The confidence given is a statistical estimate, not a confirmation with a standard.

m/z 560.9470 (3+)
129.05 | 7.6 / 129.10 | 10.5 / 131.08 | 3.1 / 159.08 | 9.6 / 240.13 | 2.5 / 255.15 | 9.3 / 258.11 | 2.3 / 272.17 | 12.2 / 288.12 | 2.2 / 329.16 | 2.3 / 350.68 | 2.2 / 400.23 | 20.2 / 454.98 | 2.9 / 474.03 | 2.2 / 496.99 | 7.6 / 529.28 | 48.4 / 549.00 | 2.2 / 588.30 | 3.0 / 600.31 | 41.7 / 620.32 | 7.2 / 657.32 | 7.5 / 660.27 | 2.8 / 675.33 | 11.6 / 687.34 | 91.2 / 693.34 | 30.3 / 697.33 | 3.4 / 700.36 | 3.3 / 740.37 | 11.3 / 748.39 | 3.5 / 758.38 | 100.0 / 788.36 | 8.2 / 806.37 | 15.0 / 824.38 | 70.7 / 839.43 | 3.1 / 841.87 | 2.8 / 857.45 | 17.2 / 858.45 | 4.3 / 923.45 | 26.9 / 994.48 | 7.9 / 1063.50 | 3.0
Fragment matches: 131.08 (int AS-CO); 159.08 (int AS); 255.15 (y2-NH3); 258.11 (int EQ); 272.17 (y2); 288.12 (int SAE); 400.23 (y3); 529.28 (y4); 588.30 (b6-H2O); 600.31 (y5); 675.33 (b7-H2O); 687.34 (y6); 693.34 (b7); 740.37 (y7-H2O); 758.38 (y7); 806.37 (b8-H2O); 824.38 (b8); 839.43 (y8-H2O); 857.45 (y8); 923.45 (b9)
Candidate sequences:
#1 KTSTTSSMVASAEQPR, probability 0.99
Modifications: none; Chemical formula: C67H117N21O27S; Mass error: +2.6 ppm; Precursor neutral mass: 1679.819 Da; Residues the ladder does not order: K1-S7, P15-R16

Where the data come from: The analysed material came from Homo sapiens. Precursor fragmentation: HCD.